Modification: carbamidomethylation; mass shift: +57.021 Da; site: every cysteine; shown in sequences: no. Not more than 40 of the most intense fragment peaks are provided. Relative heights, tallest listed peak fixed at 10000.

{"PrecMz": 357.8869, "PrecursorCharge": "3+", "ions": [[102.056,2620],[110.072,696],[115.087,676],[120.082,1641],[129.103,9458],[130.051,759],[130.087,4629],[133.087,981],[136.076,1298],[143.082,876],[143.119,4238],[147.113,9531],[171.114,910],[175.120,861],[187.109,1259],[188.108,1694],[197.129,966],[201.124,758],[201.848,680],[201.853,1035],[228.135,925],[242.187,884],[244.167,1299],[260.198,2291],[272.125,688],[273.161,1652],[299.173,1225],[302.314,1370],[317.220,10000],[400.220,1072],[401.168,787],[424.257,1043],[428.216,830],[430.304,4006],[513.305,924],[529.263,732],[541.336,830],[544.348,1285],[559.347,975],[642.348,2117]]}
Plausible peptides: {"LKAAEEIGIK": 0.99}
Calculated monoisotopic mass: 1070.6336 Da | Intensity explained: 71% | Cleavages seen: 6 of 9 | From protein: C-1-tetrahydrofolate synthase, cytoplasmic (MTHFD1, A4FUD0) | Position in protein: 57-66 | Organism: Bos taurus | Order not shown by the fragments: L1-K2, A3-E5
Peaks accounted for:
y3	317.220
y1	147.113
y1-H2O	129.103
y1-NH3	130.087
int IG-CO	143.119
y4	430.304
immonium E	102.056
y2	260.198
b6	642.348
int KAAE	400.220
y5	559.347
b5	513.305
int IG	171.114
b2	242.187
int AA	143.082
y5-H2O	541.336
int AAEE	401.168
int AAE	272.125
int AA-CO	115.087

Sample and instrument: The sample was obtained from Bos taurus. The sample: material: in vitro matured oocytes (pool of 200). The sample was digested using trypsin. Spectra were acquired on Q Exactive.